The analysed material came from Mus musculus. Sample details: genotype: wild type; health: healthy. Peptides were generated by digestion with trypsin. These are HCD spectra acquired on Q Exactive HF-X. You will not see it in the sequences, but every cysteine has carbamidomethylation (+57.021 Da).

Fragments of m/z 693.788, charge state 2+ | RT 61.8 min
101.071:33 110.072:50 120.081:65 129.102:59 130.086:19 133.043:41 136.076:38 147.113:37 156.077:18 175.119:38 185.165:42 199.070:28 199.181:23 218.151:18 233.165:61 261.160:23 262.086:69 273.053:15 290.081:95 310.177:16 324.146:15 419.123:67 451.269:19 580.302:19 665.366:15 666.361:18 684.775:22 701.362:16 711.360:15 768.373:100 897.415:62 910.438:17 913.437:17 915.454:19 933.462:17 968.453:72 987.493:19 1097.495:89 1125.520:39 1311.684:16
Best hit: CEEAEGMEYLR
Match probability: 0.99
Could also be: none found
Chemical formula: C56H87N15O22S2
Theoretical neutral mass: 1385.5592 Da
Protein match: Rap1 GTPase-activating protein 2 (Rap1gap2, Q5SVL6)
Position in protein: 166-176
Protein's organism: Mus musculus
Residues whose order the peaks leave open: C1-E2, G6-E8, Y9-L10
Ions assigned:
y6+	768.37
b2+	290.08
y9+	1097.50
y8+	968.45
a2+	262.09
b3+	419.12
y7+	897.42
a1+	133.04
y1+	175.12
imm(Y)	136.08
y3+	451.27